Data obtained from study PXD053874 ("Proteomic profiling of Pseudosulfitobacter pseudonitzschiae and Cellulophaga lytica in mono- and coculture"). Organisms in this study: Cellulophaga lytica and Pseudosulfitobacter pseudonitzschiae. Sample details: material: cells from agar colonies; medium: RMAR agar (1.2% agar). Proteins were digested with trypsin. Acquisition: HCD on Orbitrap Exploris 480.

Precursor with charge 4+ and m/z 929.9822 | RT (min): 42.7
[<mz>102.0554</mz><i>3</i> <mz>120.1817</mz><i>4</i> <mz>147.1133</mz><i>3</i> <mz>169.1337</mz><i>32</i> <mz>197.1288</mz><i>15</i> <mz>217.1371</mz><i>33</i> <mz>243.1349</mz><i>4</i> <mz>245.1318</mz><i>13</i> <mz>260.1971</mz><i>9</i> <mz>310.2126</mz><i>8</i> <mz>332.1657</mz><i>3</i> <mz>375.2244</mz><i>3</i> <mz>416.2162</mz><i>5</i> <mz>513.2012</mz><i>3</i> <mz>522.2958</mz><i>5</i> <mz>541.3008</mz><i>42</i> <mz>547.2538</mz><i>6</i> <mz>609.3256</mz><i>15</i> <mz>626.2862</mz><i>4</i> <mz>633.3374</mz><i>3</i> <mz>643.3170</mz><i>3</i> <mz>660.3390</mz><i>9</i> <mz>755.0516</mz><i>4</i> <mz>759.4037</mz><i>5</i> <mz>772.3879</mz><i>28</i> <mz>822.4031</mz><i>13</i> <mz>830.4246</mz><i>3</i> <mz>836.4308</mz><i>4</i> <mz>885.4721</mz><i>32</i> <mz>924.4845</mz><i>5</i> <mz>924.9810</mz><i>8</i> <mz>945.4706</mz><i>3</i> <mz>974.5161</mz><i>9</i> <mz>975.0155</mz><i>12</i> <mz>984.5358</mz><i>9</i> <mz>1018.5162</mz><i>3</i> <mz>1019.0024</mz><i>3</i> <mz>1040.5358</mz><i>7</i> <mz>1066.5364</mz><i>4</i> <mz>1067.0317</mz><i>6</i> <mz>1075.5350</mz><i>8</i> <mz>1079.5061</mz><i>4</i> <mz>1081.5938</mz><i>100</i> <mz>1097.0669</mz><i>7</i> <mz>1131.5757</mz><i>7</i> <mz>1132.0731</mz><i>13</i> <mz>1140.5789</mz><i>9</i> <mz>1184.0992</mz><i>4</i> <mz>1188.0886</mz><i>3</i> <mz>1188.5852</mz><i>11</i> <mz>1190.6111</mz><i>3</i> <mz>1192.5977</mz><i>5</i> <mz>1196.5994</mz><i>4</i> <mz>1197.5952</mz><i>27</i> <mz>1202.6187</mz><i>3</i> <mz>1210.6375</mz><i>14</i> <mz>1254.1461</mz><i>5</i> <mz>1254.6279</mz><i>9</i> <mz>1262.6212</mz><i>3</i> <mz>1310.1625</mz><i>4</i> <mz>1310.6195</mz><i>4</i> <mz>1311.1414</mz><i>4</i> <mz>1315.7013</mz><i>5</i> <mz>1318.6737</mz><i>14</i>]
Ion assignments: 102.0554 = imm E | 147.1133 = y1+ | 169.1337 = int. PV-CO | 197.1288 = int. PV | 217.1371 = a2+ | 243.1349 = int. LE | 245.1318 = b2+ | 260.1971 = y2+ | 310.2126 = int. LPV | 332.1657 = b3+ | 375.2244 = y3+ | 416.2162 = int. STNI | 513.2012 = int. YSFD | 522.2958 = y4+ | 541.3008 = y9++ | 547.2538 = b5+ | 609.3256 = y5+ | 633.3374 = int. PVHEAV | 643.3170 = b6-NH3+ | 660.3390 = b6+ | 759.4037 = b7+ | 772.3879 = y6+ | 836.4308 = b23+++ | 885.4721 = y7+ | 924.9810 = b17++ | 945.4706 = b9+ | 974.5161 = b18++ | 975.0155 = b18++ isotope | 984.5358 = y8+ | 1081.5938 = y9+ | 1097.0669 = b20++ | 1131.5757 = b21-H2O++ | 1132.0731 = b21-H2O++ isotope | 1140.5789 = b21++ | 1188.5852 = b22-H2O++ | 1192.5977 = y21-H2O++ | 1197.5952 = b22++ | 1202.6187 = b11+ | 1210.6375 = y10+ | 1254.1461 = b23++ | 1315.7013 = b12+
Peptide candidates:
1) IMSTNIVADEKLPVHEAVMNSNLEPVLYSFDIK (prob. 0.99)
Elemental formula: C166H266N40O52S2; Calculated mass: 3715.8841 Da; Precursor error: +4.2 ppm; Bonds covered: 23 of 32; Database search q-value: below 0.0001; Protein: Zinc-dependent metalloprotease (Celly_0681, F0RBB3); Position in protein: 129-161; Order not shown by the fragments: I1-M2, T4-N5, A8-D9, E10-K11, P13-A17, M19-N20